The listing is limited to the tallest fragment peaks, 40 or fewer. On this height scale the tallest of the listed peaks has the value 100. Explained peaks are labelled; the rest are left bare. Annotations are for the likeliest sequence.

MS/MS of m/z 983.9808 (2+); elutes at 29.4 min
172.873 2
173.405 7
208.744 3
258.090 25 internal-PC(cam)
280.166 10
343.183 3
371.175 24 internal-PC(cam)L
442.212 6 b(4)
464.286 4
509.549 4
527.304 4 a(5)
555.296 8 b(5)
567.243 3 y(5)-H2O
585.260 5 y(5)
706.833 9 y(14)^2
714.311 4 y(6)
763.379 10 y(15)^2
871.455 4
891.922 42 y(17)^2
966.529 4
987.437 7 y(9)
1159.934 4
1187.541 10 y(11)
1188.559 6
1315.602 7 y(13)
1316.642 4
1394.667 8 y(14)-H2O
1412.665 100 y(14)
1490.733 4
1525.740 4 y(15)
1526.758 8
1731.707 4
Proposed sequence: IAPC(cam)LPGASLSSVEGDEHK - strong
Molecular formula: C83H135N23O30S
Bond coverage: 8 of 18
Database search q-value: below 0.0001
Taxon: Ferrimicrobium acidiphilum
Measured neutral mass: 1965.947 Da
Order not fixed by the main ion series: I1-A2, P3-C4, G7-A8, S9-L10, S11-V13, G15-K19

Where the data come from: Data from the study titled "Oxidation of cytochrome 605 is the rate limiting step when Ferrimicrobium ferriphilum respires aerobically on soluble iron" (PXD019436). Origin (species): Ferrimicrobium acidiphilum DSM 19497. Sample conditions: strain: DSM 19497; material: cells. The peptides result from digestion with trypsin. Fragmentation: HCD; instrument: Orbitrap Fusion.